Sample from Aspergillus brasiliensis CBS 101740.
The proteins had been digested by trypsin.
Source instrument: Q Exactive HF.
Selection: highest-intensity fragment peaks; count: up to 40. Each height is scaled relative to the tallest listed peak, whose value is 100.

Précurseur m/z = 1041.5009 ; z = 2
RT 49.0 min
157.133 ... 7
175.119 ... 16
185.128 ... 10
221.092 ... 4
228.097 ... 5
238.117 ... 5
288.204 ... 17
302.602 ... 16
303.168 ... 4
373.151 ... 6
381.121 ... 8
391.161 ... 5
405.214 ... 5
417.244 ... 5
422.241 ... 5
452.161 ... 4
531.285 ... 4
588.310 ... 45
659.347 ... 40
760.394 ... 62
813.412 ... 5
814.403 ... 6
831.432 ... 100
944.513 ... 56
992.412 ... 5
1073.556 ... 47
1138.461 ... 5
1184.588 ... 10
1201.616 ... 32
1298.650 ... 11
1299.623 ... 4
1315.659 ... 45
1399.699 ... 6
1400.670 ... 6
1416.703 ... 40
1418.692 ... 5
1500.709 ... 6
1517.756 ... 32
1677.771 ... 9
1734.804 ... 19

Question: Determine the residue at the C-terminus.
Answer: Arginine, written R.

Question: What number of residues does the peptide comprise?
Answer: 19 amino acid residues.

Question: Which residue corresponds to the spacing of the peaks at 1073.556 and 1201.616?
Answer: The interval measures 128.060 and matches glutamine (Q), residue mass 128.059.

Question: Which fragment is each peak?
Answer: a2 (157.133), y1 (175.119), b2 (185.128), int. YG (221.092), y2 (288.204), int. YGC[Carbamidomethyl] (381.121), b4 (405.214), y3 (417.244), int. AYGC[Carbamidomethyl] (452.161), y4 (531.285), y5 (588.310), y6 (659.347), y7 (760.394), y8-H2O (813.412), y8-NH3 (814.403), y8 (831.432), y9 (944.513), b9-NH3 (992.412), y10 (1073.556), y11-NH3 (1184.588), y11 (1201.616), y12 (1315.659), y13 (1416.703), y14 (1517.756), y15 (1677.771), y16 (1734.804)

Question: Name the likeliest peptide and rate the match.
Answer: LAYGC[Carbamidomethyl]TTNQEIATAGNELR
Confidence in the match: 99%

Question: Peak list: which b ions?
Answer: b2 and b4.

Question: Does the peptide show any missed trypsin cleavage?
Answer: The peptide contains none.

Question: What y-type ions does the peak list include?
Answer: y1, y2, y3, y4, y5, y6, y7, y8, y9, y10, y11, y12, y13, y14, y15 and y16.